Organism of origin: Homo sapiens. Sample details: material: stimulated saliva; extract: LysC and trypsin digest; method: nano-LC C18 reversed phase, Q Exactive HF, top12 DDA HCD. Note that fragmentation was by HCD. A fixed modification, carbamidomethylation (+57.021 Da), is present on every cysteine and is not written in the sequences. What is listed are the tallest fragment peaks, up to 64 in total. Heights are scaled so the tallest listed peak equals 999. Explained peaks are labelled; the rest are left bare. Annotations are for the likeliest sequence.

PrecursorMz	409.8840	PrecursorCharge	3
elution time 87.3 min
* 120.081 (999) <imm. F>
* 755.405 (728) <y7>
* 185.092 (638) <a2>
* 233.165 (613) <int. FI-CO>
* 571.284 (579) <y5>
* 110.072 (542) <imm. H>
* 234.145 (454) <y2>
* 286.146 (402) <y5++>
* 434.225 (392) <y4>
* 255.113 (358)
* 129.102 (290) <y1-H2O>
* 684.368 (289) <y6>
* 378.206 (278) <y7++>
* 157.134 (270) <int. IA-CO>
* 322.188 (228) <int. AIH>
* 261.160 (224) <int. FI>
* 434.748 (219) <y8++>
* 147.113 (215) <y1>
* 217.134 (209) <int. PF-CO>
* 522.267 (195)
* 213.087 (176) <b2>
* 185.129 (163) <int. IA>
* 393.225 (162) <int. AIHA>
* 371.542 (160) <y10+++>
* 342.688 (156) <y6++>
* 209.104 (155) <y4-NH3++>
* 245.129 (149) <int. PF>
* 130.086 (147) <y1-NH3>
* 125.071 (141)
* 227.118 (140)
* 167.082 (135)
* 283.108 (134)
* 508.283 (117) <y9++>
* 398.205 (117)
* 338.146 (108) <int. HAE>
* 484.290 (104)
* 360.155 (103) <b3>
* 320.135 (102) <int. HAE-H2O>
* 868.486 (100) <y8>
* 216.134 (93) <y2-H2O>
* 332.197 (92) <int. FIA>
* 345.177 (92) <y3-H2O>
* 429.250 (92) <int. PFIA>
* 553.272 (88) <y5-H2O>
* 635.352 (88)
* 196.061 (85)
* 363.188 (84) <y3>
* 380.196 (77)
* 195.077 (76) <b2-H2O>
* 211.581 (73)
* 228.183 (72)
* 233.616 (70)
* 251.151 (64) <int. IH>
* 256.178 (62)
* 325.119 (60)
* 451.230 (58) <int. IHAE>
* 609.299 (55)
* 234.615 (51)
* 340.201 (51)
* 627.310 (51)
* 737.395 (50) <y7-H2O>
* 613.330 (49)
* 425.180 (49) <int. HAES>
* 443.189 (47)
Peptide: DPFIAIHAESK [0.99]
Mods: none | Chemical formula: C56H86N14O17 | Precursor error: +0.5 ppm | Explained intensity: 82% | Bonds covered: 10 of 10 | Neutral mass: 1226.630 Da | Stretches of unproven order: none